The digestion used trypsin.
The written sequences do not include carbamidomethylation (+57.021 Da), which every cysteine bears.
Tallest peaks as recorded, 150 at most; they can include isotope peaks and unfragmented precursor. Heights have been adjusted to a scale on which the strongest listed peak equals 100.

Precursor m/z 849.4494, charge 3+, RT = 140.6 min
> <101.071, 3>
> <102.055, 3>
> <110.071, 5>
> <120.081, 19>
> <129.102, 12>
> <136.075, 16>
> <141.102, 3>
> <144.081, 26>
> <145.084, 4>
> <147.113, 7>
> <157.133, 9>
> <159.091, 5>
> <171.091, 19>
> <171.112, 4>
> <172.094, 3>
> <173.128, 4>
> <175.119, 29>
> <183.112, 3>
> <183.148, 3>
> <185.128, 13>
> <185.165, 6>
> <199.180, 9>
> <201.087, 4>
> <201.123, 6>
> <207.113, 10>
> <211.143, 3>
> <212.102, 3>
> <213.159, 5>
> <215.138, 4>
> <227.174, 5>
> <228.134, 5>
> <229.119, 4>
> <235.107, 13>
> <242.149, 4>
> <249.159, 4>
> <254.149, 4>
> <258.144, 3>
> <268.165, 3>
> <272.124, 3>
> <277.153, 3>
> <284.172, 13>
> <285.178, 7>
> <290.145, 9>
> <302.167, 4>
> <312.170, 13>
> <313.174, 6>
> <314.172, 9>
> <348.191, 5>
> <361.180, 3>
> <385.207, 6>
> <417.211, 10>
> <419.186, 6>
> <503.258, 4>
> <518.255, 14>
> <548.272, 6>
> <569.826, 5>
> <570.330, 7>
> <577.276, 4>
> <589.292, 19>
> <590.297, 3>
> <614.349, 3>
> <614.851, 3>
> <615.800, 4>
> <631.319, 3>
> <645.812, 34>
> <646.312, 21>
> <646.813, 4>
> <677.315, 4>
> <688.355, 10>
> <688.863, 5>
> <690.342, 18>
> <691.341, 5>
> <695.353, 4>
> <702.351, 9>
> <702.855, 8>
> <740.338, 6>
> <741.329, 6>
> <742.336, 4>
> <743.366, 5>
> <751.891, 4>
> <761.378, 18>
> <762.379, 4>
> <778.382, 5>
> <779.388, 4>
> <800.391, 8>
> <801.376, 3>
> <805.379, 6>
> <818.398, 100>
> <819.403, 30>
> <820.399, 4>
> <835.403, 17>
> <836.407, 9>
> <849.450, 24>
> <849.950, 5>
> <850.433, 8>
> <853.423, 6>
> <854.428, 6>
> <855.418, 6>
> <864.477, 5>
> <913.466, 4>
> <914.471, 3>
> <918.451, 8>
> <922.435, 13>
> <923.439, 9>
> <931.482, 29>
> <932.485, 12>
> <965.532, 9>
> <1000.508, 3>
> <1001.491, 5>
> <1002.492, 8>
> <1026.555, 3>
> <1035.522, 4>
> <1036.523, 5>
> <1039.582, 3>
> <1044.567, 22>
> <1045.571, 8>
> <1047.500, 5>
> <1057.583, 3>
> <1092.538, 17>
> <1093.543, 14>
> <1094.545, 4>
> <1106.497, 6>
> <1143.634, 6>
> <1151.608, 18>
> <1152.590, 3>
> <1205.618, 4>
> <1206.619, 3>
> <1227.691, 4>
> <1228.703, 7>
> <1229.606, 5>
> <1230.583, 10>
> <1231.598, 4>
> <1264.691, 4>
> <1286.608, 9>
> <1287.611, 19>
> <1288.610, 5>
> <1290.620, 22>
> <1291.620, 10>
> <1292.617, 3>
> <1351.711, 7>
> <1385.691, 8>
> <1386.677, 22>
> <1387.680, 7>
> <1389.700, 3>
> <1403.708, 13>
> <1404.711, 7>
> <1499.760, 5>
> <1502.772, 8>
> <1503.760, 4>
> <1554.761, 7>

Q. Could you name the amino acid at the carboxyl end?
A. Arginine, R.

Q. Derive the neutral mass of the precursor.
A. By the relation M = (m/z − 1.00728) × 3, M is 2545.326 Da.

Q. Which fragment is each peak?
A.
  101.071 immonium Q
  102.055 immonium E
  136.075 immonium Y
  157.133 a2
  171.112 LG internal
  175.119 y1
  185.128 b2
  185.165 LV-28 internal
  199.180 LL-28 internal
  201.087 AE internal
  201.123 DL-28 internal
  207.113 AY-28 internal
  213.159 LV internal
  227.174 LL internal
  229.119 DL internal
  235.107 AY internal
  242.149 QI internal
  258.144 EK internal
  272.124 AEA internal
  290.145 y2
  314.172 b3
  385.207 b4
  419.186 y3
  518.255 y4
  548.272 b5
  589.292 y5
  590.297 y5 M+1
  645.812 b11^2
  646.312 b11^2 M+1
  646.813 b11^2 M+2
  677.315 b6
  690.342 y6
  691.341 y6 M+1
  702.351 b12^2
  702.855 b12^2 M+1
  743.366 y7-18
  751.891 b13^2
  761.378 y7
  762.379 y7 M+1
  800.391 y8-18
  801.376 y8-17
  805.379 b7
  818.398 y8
  819.403 y8 M+1
  820.399 y8 M+2
  849.450 p^3
  913.466 y9-18
  914.471 y9-18 M+1
  918.451 b8
  931.482 y9
  932.485 y9 M+1
  1026.555 y10-18
  1044.567 y10
  1045.571 y10 M+1
  1047.500 b9
  1143.634 y11
  1290.620 b11
  1291.620 b11 M+1
  1292.617 b11 M+2
  1385.691 b12-18
  1386.677 b12-17
  1387.680 b12-17 M+1
  1403.708 b12
  1404.711 b12 M+1
  1502.772 b13

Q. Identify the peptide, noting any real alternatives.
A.
#1 LAEAYEQIEKDLVLLGATAVEDR (0.99)
Looks chimeric with: YIGPLTITPTVALIGLSGFQAAGER [z=3] - b2 277.153, y3 361.180, y5 503.258, y6 631.319, y7 778.382, y8 835.403, y9 922.435, y10 1035.522, y11 1092.538, y12 1205.618, b12 1227.691